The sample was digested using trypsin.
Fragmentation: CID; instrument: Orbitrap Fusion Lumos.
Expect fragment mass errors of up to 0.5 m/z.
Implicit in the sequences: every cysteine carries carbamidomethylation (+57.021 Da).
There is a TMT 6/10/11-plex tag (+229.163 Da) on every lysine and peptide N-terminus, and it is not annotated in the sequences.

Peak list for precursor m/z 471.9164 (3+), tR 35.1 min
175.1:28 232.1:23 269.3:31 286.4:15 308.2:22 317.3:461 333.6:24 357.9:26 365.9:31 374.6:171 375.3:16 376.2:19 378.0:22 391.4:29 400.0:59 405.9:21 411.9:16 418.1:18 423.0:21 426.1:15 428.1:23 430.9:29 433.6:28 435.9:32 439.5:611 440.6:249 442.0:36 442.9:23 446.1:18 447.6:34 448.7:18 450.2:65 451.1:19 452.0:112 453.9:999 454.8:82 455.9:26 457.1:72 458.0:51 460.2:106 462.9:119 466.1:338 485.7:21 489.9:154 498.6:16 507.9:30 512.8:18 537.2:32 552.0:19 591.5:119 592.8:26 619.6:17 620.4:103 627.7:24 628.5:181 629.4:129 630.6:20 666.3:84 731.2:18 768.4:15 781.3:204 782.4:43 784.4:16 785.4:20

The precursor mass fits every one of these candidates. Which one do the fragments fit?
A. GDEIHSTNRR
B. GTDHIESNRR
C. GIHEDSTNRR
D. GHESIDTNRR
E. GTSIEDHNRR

C, which is GIHEDSTNRR.

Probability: 95%
Annotated peaks: y1 +R at 175.1, y5++ at 317.3, y6++ +D at 374.6, y7++ +E at 439.5, y8++ +H at 507.9, b3 +GIH at 537.2, b4 +E at 666.3, b5 +D at 781.3, b9++ at 620.4, parent-H2O+++ at 466.1, b5 13C at 782.4